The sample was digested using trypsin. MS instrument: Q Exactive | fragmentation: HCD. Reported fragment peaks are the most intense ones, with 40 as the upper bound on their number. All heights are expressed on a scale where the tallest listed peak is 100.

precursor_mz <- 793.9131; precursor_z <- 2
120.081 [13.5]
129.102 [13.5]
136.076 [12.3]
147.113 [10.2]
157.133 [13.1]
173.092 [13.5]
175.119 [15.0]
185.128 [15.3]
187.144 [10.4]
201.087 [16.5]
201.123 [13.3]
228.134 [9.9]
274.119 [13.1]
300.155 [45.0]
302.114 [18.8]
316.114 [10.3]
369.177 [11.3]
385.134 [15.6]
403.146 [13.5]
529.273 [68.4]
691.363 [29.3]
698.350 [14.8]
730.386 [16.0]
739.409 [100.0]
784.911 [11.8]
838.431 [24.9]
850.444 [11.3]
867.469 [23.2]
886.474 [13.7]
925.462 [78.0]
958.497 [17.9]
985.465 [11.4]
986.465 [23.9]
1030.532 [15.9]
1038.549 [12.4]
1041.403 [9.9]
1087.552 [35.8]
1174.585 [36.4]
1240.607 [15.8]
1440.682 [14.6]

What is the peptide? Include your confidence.
ALDLSGYQPIPEAGR - 0.99

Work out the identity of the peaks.
y1 +R 175.119
y5 529.273
y7 +PI 739.409
y8 +Q 867.469
y9 +Y 1030.532
y10 +G 1087.552
y11 +S 1174.585
b2 +AL 185.128
b3 +D 300.155
y8-NH3 850.444
a2 157.133
precursor-H2O(2+) 784.911
int. EA-CO 173.092
int. EA 201.087
int. LS 201.123
immonium Y 136.076

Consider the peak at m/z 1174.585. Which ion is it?
At m/z 1174.585: y11, corresponding to the last 11 residues (SGYQPIPEAGR), charge 1+.

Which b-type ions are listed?
b2 and b3.

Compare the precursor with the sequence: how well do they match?
Against the calculated m/z of 793.9123, the error is +1.0 ppm.

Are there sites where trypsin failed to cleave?
No, none.